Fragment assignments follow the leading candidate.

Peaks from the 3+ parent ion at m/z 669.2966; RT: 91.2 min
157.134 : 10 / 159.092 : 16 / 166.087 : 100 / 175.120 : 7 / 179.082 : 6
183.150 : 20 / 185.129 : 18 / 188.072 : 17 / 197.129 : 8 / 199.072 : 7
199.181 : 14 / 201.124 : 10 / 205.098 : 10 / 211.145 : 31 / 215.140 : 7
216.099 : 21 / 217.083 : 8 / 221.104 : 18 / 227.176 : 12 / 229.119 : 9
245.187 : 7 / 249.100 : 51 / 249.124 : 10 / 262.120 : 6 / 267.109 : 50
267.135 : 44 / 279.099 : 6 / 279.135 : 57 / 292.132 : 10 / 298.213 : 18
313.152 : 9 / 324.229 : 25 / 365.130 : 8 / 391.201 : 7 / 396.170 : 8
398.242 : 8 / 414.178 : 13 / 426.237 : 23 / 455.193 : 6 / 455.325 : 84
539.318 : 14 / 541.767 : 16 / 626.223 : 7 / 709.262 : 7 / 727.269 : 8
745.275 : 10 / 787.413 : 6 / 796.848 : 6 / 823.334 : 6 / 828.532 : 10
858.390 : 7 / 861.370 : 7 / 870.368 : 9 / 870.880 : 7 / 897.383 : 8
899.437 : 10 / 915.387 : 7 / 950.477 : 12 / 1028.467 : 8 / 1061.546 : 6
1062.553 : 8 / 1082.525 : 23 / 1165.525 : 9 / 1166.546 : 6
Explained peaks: 166.087 -> y1, 249.100 -> b2-H2O, 249.124 -> y2-H2O, 267.109 -> b2, 267.135 -> y2, 396.170 -> y3, 414.178 -> b3, 626.223 -> b5-H2O, 727.269 -> b6-H2O, 745.275 -> b6, 796.848 -> y14²⁺, 823.334 -> y7-H2O, 861.370 -> b15-H2O²⁺, 870.368 -> b15²⁺, 897.383 -> b8-H2O, 915.387 -> b8, 1028.467 -> b9, 1165.525 -> b10
Plausible peptides:
1) EHFDDTIGIHPTC(cam)SETF | 99%
Mods: carbamidomethylation on C13
Chemical formula: C87H124N22O31S
Monoisotopic mass: 2004.8524 Da
Precursor error: +7.8 ppm
Intensity explained: 36%
Cleavages seen: 9 of 16
Taxon: Nematostella vectensis
Measured neutral mass: 2004.868 Da
Peptide ends: one end was not made by the enzyme
Residues whose order the peaks leave open: E1-H2, D4-T6, I7-G8, P11-S14

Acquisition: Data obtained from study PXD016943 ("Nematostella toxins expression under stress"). The sample was prepared from Nematostella vectensis. Recorded for this sample: material: whole polyps (3 females pooled); strain: North Carolina population; treatment: control (20 °C, normal conditions). Enzyme: trypsin. The fragmentation method was HCD, and the measurements were made on Q Exactive.